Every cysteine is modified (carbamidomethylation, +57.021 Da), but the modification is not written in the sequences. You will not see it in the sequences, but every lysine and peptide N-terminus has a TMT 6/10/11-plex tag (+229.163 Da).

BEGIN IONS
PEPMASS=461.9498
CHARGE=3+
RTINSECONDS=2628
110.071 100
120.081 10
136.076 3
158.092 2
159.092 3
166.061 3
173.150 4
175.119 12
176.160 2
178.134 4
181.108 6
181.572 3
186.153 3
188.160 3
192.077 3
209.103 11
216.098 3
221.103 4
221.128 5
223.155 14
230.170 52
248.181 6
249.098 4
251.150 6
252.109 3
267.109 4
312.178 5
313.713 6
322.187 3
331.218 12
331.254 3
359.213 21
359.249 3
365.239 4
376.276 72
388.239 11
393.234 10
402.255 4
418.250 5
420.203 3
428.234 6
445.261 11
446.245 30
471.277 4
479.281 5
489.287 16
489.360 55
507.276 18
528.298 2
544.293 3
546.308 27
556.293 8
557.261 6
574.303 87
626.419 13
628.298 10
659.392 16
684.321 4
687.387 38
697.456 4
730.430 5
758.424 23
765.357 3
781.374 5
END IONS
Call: ESQLAHIK, probability 99%
Modified residues: only the fixed ones
Calculated monoisotopic mass: 1382.8287 Da
Bond coverage: 7 of 7
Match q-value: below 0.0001
Protein: E3 ubiquitin-protein ligase HUWE1 (Huwe1, Q7TMY8)
Position in protein: 3908-3915
Measured neutral mass: 1382.828 Da
Order not shown by the fragments: none
Fragment matches:
- y1, 376.276
- y2, 489.360
- y3, 626.419
- y3++, 313.713
- y4, 697.456
- b1, 359.213
- b2, 446.245
- b3, 574.303
- b4, 687.387
- b5, 758.424
- y1-NH3, 359.249
- b2-H2O, 428.234
- b3-H2O, 556.293
- a1, 331.218
- a2, 418.250
- a3, 546.308
- a4, 659.392
- a5, 730.430
- AH-CO internal, 181.108
- AH internal, 209.103
- SQ internal, 216.098
- HI-CO internal, 223.155
- HI internal, 251.150
- LAH internal, 322.187
- imm(H), 110.071
- tag ion, 230.170
Further peaks fit a co-eluting peptide: TGTITTFEHAHNMR [z=4] - y1 175.119, b2 388.239, y3 420.203, b3 489.287, y4 557.261, y5 628.298, y6 765.357

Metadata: Sample species: Mus musculus. Recorded for this sample: strain: C57BL/6J background; material: hippocampus; time: postnatal day 20; extract: total proteome (phospho-enrichment flow-through), high-pH reversed-phase fraction; tmt mix: 5 control and 5 Ndr1/2 double knockout hippocampi; fraction: high-pH fraction 4. Cleavage enzyme: trypsin. Spectra were acquired by HCD fragmentation; the instrument was Orbitrap Eclipse.